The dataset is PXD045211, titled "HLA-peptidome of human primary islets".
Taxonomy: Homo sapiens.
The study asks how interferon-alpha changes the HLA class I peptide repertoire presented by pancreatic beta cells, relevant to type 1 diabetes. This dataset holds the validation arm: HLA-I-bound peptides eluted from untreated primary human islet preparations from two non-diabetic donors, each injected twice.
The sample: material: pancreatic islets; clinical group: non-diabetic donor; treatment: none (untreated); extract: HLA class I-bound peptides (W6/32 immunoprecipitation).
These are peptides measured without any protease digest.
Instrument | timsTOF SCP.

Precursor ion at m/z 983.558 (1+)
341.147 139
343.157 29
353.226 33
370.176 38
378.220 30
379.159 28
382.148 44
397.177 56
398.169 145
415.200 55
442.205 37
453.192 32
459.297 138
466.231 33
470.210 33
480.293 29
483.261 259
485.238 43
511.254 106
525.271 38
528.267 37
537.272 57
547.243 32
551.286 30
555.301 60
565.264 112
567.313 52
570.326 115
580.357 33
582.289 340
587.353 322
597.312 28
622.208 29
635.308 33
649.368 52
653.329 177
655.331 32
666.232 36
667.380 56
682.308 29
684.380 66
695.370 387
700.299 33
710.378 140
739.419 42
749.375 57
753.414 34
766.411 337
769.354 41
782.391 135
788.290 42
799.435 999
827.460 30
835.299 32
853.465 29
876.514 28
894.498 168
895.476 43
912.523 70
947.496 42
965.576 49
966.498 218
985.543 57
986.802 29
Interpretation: ALPDQGIAKA
Certainty: firm
PTMs: none | Calculated monoisotopic mass: 982.5447 Da | Intensity explained: 62% | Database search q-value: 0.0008 | From protein: Immunoglobulin-binding protein 1 (IGBP1, P78318) | Residues: 279-288 | Measured neutral mass: 982.551 Da
Peak labels: PDQ internal at 341.147, PDQG internal at 398.169, y5 at 459.297, PDQGI internal at 511.254, b5 at 525.271, b6-NH3 at 565.264, y6-NH3 at 570.326, b6 at 582.289, y6 at 587.353, a7 at 667.380, y7-H2O at 684.380, b7 at 695.370, b8-NH3 at 749.375, b8 at 766.411, y8-NH3 at 782.391, y8 at 799.435, b9-H2O at 876.514, b9 at 894.498, y9-NH3 at 895.476, y9 at 912.523